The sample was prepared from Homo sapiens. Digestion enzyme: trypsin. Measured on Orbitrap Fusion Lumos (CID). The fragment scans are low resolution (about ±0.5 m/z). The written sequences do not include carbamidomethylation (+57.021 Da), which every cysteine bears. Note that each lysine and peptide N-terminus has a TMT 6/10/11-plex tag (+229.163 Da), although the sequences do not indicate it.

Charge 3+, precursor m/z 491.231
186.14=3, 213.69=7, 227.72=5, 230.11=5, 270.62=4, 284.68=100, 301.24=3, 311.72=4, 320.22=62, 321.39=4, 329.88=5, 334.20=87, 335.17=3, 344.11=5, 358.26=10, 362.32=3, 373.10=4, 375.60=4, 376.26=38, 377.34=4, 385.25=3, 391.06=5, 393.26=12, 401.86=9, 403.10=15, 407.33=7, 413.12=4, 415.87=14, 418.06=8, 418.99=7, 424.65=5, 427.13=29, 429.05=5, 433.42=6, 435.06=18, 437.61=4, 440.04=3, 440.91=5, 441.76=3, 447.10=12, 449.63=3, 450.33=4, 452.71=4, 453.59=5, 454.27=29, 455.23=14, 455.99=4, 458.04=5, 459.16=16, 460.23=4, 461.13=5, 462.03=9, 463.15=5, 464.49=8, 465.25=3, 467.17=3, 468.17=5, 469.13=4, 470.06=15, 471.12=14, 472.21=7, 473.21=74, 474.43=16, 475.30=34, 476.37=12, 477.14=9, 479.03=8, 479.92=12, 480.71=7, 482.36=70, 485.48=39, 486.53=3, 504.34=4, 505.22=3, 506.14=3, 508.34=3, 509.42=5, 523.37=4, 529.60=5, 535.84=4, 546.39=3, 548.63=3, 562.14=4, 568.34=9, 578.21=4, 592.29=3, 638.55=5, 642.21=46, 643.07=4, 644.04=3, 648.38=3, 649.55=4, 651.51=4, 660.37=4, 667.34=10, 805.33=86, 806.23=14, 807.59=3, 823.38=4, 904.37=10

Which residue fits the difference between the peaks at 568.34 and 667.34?
The gap equals 99.00 and corresponds to valine (V), which has a residue mass of 99.07.

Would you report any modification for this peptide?
None.

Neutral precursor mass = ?
Taking the proton mass 1.00728 off the m/z and then multiplying by 3 gives 1470.671 Da.

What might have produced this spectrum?
SHNVYCCFR
Confidence: 99%

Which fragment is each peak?
y3 = 482.36; y4 = 642.21; y5 = 805.33; y5++ = 403.10; y6 = 904.37; b2 = 454.27; b3 = 568.34; b3++ = 284.68; b4 = 667.34; b4++ = 334.20; b5++ = 415.87; parent-H2O+++ = 485.48; y4 iso1 = 643.07; y5 iso1 = 806.23

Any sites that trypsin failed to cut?
None.

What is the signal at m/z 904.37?
m/z 904.37 represents y6, namely the last 6 residues (VYCCFR), charge 1+.

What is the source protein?
CST complex subunit CTC1 (CTC1, Q2NKJ3), residues 979 to 987.

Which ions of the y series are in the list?
y3, y4, y5 and y6.